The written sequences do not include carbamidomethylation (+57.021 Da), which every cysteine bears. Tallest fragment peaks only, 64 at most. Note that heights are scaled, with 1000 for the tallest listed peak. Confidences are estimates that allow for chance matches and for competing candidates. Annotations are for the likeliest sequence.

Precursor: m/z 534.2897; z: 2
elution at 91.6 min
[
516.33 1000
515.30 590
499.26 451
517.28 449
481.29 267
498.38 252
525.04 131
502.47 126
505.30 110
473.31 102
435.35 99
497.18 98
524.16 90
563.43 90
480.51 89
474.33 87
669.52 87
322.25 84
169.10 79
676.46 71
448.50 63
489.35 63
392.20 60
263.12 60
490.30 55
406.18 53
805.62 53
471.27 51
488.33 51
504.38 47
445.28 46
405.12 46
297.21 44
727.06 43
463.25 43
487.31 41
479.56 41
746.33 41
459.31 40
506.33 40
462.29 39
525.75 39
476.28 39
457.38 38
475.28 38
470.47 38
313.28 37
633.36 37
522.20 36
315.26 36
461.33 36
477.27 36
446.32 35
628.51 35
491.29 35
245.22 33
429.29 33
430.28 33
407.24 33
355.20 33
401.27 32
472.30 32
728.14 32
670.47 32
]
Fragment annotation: none
Interpretation: unassigned
Measured neutral mass: 1066.565 Da

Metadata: The material is from Homo sapiens. Sample details: material: carotid atherosclerotic plaque tissue; clinical group: carotid atherosclerosis; method: SDS-PAGE in-gel tryptic digest, label-free LC-MS/MS; fraction: gel band 6. The proteins underwent trypsin digestion. The spectra were recorded with CID fragmentation. Fragment tolerance: 0.5 m/z.